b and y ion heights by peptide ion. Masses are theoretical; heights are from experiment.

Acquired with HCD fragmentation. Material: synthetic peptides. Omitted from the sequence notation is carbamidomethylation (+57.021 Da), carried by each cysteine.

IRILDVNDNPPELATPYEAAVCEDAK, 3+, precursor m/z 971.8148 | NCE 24
    [147.11,2] "y1"
    [218.15,5] "y2"
    [270.19,3] "b2"
    [333.18,3] "y3"
    [383.28,2] "b3"
    [462.22,3] "y4"
    [470.27,2] "b8^2+"
    [496.36,6] "b4"
    [527.29,10] "b9^2+"
    [575.81,9] "b10^2+"
    [611.39,5] "b5"
    [622.25,17] "y5"
    [624.34,2] "b11^2+"
    [626.78,62] "y11^2+"
    [677.30,23] "y12^2+"
    [688.86,25] "b12^2+"
    [710.46,8] "b6"
    [721.32,11] "y6"
    [745.40,23] "b13^2+"
    [769.36,1] "y14^2+"
    [780.92,31] "b14^2+"
    [792.36,13] "y7"
    [824.50,5] "b7"
    [831.45,36] "b15^2+"
    [863.39,16] "y8"
    [879.97,1] "b16^2+"
    [882.41,1] "y16^2+"
    [930.94,47] "y17^2+"
    [939.53,14] "b8"
    [961.50,2] "b17^2+"
    [987.96,2] "y18^2+"
    [992.44,12] "y9"
    [1026.03,1] "b18^2+"
    [1053.57,74] "b9"
    [1061.54,2] "b19^2+"
    [1097.06,2] "b20^2+"
    [1150.62,3] "b10"
    [1155.50,9] "y10"
    [1252.55,100] "y11"
    [1353.60,26] "y12"
    [1376.72,9] "b12"
    [1424.64,14] "y13"
    [1489.80,4] "b13"
    [1537.72,3] "y14"
    [1560.84,8] "b14"
    [1661.89,14] "b15"
    [1666.76,1] "y15"
    [1763.82,4] "y16"

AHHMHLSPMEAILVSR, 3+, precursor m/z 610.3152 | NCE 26
    [175.12,19] "y1"
    [209.10,44] "b2"
    [262.15,6] "y2"
    [307.63,10] "b5^2+"
    [361.22,35] "y3"
    [364.18,21] "b6^2+"
    [407.69,52] "b7^2+"
    [456.22,21] "b8^2+"
    [474.30,80] "y4"
    [508.28,100] "y9^2+"
    [521.74,13] "b9^2+"
    [551.80,8] "y10^2+"
    [586.26,47] "b10^2+"
    [587.39,53] "y5"
    [614.26,24] "b5"
    [621.78,71] "b11^2+"
    [658.42,58] "y6"
    [678.32,8] "b12^2+"
    [727.35,24] "b6"
    [734.86,7] "b13^2+"
    [787.47,48] "y7"
    [810.92,47] "y14^2+"
    [814.38,45] "b7"
    [918.51,23] "y8"
    [1015.56,47] "y9"
    [1102.59,20] "y10"
    [1215.68,6] "y11"

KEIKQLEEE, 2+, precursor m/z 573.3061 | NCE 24
    [148.06,32] "y1"
    [258.14,9] "b2"
    [277.10,34] "y2"
    [370.74,2] "b6^2+"
    [371.23,27] "b3"
    [406.15,9] "y3"
    [435.26,13] "b7^2+"
    [499.32,14] "b4"
    [499.78,100] "b8^2+"
    [519.23,9] "y4"
    [627.38,8] "b5"
    [647.29,8] "y5"
    [740.47,13] "b6"
    [775.38,12] "y6"
    [869.51,28] "b7"
    [888.47,21] "y7"
    [998.55,9] "b8"
    [1017.51,27] "y8"

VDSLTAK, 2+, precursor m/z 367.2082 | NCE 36
    [147.11,100] "y1"
    [215.10,24] "b2"
    [218.15,86] "y2"
    [319.20,92] "y3"
    [432.28,13] "y4"
    [519.31,29] "y5"
    [634.34,30] "y6"

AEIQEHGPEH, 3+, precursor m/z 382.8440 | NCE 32
    [156.08,100] "y1"
    [201.09,20] "b2"
    [285.12,5] "y2"
    [288.63,15] "y5^2+"
    [382.17,20] "y3"
    [383.18,3] "b7^2+"
    [417.18,5] "y7^2+"
    [439.19,66] "y4"
    [473.72,11] "y8^2+"
    [576.25,33] "y5"
    [705.30,14] "y6"
    [833.35,7] "y7"

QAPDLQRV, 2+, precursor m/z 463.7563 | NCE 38
    [118.09,5] "y1"
    [200.10,12] "b2"
    [274.19,11] "y2"
    [297.16,1] "b3"
    [364.21,19] "y6^2+"
    [402.25,19] "y3"
    [405.22,6] "b7^2+"
    [515.33,88] "y4"
    [630.36,82] "y5"
    [727.41,100] "y6"
    [798.45,6] "y7"

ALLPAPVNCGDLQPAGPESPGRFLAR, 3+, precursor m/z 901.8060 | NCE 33
    [175.12,43] "y1"
    [185.13,74] "b2"
    [246.16,4] "y2"
    [298.21,12] "b3"
    [359.24,4] "y3"
    [452.26,12] "y8^2+"
    [506.31,5] "y4"
    [565.31,8] "y10^2+"
    [593.82,16] "y11^2+"
    [677.86,85] "y13^2+"
    [741.89,16] "y14^2+"
    [798.44,92] "y15^2+"
    [855.95,9] "y16^2+"
    [884.46,35] "y17^2+"
    [903.52,14] "y8"
    [964.48,26] "y18^2+"
    [1071.03,23] "y20^2+"
    [1119.56,77] "y21^2+"
    [1155.08,22] "y22^2+"
    [1203.60,100] "y23^2+"
    [1354.72,9] "y13"
    [1595.87,4] "y15"

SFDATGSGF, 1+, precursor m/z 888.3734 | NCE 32
    [166.09,14] "y1"
    [223.11,20] "y2"
    [235.11,33] "b2"
    [310.14,13] "y3"
    [350.13,100] "b3"
    [367.16,6] "y4"
    [421.17,18] "b4"
    [468.21,18] "y5"
    [522.22,10] "b5"
    [539.25,3] "y6"
    [579.24,4] "b6"
    [666.27,2] "b7"
    [723.29,1] "b8"

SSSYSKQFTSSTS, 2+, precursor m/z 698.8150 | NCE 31
    [106.05,10] "y1"
    [175.07,51] "b2"
    [207.10,100] "y2"
    [262.10,13] "b3"
    [294.13,17] "y3"
    [381.16,10] "y4"
    [384.68,2] "b7^2+"
    [425.17,9] "b4"
    [458.21,4] "b8^2+"
    [482.21,16] "y5"
    [508.74,17] "b9^2+"
    [512.20,12] "b5"
    [552.25,5] "b10^2+"
    [568.27,2] "y10^2+"
    [595.77,2] "b11^2+"
    [629.28,7] "y6"
    [640.29,10] "b6"
    [757.34,4] "y7"
    [768.35,36] "b7"
    [885.43,16] "y8"
    [915.42,41] "b8"
    [972.46,36] "y9"
    [1016.47,33] "b9"
    [1103.50,21] "b10"
    [1135.53,13] "y10"
    [1190.53,13] "b11"
    [1222.56,12] "y11"

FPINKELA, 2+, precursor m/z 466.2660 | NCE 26
    [203.14,6] "y2"
    [245.13,9] "b2"
    [344.21,2] "y6^2+"
    [365.20,4] "b6^2+"
    [392.73,100] "y7^2+"
    [421.74,11] "b7^2+"
    [460.28,3] "y4"
    [574.32,14] "y5"
    [600.35,2] "b5"
    [687.40,25] "y6"
    [729.39,7] "b6"
    [784.46,18] "y7"
    [842.48,4] "b7"

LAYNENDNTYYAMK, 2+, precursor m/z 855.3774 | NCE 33
    [147.11,58] "y1"
    [185.13,69] "b2"
    [278.15,68] "y2"
    [348.19,13] "b3"
    [349.19,99] "y3"
    [462.23,7] "b4"
    [503.22,2] "y8^2+"
    [512.25,100] "y4"
    [675.32,49] "y5"
    [681.79,2] "y11^2+"
    [763.32,3] "y12^2+"
    [776.36,32] "y6"
    [890.41,41] "y7"
    [1005.43,41] "y8"
    [1119.48,71] "y9"
    [1198.50,2] "b10"
    [1248.52,46] "y10"
    [1362.56,40] "y11"
    [1525.63,13] "y12"
    [1596.66,4] "y13"

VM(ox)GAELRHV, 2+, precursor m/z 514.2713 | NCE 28
    [118.09,2] "y1"
    [247.11,20] "b2"
    [255.15,7] "y2"
    [304.13,8] "b3"
    [375.17,3] "b4"
    [391.22,5] "y7^2+"
    [411.25,6] "y3"
    [455.73,10] "b8^2+"
    [464.74,61] "y8^2+"
    [524.33,11] "y4"
    [653.37,16] "y5"
    [724.41,5] "y6"
    [773.40,5] "b7"
    [781.43,100] "y7"
    [928.47,6] "y8"

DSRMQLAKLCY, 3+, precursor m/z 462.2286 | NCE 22
    [180.09,1] "b3^2+"
    [182.08,49] "y1"
    [203.07,5] "b2"
    [245.61,2] "b4^2+"
    [309.64,47] "b5^2+"
    [327.67,5] "y5^2+"
    [342.11,10] "y2"
    [359.17,18] "b3"
    [366.18,23] "b6^2+"
    [384.21,10] "y6^2+"
    [401.70,3] "b7^2+"
    [448.24,3] "y7^2+"
    [455.20,6] "y3"
    [490.21,18] "b4"
    [522.29,14] "b9^2+"
    [583.29,36] "y4"
    [591.81,22] "y9^2+"
    [602.30,62] "b10^2+"
    [618.27,64] "b5"
    [635.33,11] "y10^2+"
    [654.33,100] "y5"
    [731.35,14] "b6"
    [767.41,43] "y6"
    [802.39,12] "b7"
    [895.47,2] "y7"
    [930.48,2] "b8"